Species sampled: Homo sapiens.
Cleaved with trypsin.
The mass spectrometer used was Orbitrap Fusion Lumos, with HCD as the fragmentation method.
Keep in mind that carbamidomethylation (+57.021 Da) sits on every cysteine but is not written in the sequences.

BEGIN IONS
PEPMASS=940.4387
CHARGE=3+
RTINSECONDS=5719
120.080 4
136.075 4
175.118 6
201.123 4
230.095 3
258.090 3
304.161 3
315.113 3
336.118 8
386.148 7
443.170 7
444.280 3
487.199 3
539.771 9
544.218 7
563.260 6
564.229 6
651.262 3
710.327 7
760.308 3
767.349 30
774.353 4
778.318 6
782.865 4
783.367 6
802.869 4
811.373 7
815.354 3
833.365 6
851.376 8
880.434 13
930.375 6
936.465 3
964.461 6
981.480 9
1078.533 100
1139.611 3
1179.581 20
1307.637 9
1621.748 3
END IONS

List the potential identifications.
1) YGDLDSSLISFGPCQTPTLGFCVER [high]

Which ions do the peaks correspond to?
y9	1078.533
y6	767.349
y10	1179.581
y7	880.434
y9^2	539.771
y8	981.480
y11	1307.637
b8	851.376
b3	336.118
int PCQ	386.148
y14^2	811.373
int GPCQ	443.170
y5	710.327
y1	175.118
y4	563.260
b8-H2O	833.365
b5	564.229
y13^2 M+1	783.367
b9	964.461
imm Y	136.075
y13^2	782.865
imm F	120.080
y14-NH3^2	802.869
y13-NH3^2	774.353
int SL	201.123
y2	304.161
int PC	258.090
int PC-CO	230.095
b6	651.262
int GPC	315.113
a9	936.465
int PCQT	487.199
y14	1621.748

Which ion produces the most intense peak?
At m/z 1078.533: y9, corresponding to the last 9 residues (PTLGFCVER), charge 1+.

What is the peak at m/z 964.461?
At m/z 964.461 the ion is b9, which denotes the first 9 residues (YGDLDSSLI), charge 1+.